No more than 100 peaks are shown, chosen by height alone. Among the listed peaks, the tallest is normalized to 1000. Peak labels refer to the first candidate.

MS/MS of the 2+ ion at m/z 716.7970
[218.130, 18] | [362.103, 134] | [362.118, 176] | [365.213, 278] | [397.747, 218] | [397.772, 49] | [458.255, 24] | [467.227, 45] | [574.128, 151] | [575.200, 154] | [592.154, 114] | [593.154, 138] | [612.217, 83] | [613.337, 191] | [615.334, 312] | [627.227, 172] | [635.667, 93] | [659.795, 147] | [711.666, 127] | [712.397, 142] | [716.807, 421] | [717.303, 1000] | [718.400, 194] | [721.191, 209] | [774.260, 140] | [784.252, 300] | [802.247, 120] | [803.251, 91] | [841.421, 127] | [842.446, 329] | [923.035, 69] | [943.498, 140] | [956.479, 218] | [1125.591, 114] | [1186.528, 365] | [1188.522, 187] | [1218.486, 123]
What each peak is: 365.213 is y3, 613.337 is y5, 712.397 is y6, 956.479 is y8, 1186.528 is y10, 362.103 is b3, 592.154 is b5, 721.191 is b6, 802.247 is b7-H2O, 467.227 is int. FTFA, 803.251 is b7-H2O isotope
Putative peptide: N(+0.98)MDDDEVFTFAK - 98%
Modified residues: deamidation on N1
Elemental formula: C62H89N13O24S
Calculated monoisotopic mass: 1431.5864 Da
Precursor mass error: -4.9 ppm
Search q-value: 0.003
Source protein: pyridoxal 5'-phosphate synthase (glutamine hydrolyzing) (LOC104246086, A0A1U7YLK6)
Position in protein: 193-204
Measured neutral mass: 1431.579 Da
Order not shown by the fragments: N1-M2, F8-T9, F10-K12

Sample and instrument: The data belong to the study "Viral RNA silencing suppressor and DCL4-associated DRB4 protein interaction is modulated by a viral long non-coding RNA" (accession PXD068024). Species: Nicotiana benthamiana. Sample conditions: material: leaf; treatment: TurboID-EYFP-p14 (bait); extract: streptavidin enrichment of biotinylated proteins; dose: 200 µM biotin; time: 40 h post-infiltration plus 6 h biotin; method: timsTOF Pro 2, DDA. Proteins were proteolysed with trypsin.